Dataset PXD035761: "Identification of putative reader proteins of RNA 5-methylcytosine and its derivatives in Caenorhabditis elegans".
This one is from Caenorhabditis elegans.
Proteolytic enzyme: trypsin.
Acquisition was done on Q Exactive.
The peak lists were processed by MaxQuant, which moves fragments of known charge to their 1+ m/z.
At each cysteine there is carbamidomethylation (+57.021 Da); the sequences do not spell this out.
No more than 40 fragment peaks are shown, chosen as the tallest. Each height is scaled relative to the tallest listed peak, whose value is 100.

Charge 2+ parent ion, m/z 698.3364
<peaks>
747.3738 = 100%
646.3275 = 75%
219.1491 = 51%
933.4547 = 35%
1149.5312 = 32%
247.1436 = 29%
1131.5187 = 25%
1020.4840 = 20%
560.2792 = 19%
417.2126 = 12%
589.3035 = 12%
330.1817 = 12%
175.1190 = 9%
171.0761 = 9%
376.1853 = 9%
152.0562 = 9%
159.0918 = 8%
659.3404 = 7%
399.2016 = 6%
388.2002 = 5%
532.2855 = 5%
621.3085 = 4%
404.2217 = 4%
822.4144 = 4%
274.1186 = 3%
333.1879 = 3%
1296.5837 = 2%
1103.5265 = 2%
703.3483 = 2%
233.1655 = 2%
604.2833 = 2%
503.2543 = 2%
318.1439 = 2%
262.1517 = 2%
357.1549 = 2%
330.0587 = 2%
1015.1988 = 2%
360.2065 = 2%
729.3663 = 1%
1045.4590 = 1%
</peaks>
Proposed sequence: VFT[+27.9949]SWTGGGAAASR
Conf.: probable
Mods: formylation on T3
Elemental formula: C61H90N18O20
Calculated monoisotopic mass: 1394.6579 Da
Error: +0.3 ppm
Bond coverage: 12 of 13
Neutral mass: 1394.658 Da
Peaks accounted for: immonium W = 159.0918, y_1 = 175.1190, a_2 = 219.1491, b_2 = 247.1436, y_2 = 262.1517, int(SW) = 274.1186, y_3 = 333.1879, b_3 = 376.1853, y_4 = 404.2217, y_6 = 532.2855, y_7 = 589.3035, y_8 = 646.3275, y_9-H2O = 729.3663, y_9 = 747.3738, y_10 = 933.4547, y_11 = 1020.4840, b_11-H2O = 1045.4590, y_12-H2O = 1131.5187, y_12 = 1149.5312, y_13 = 1296.5837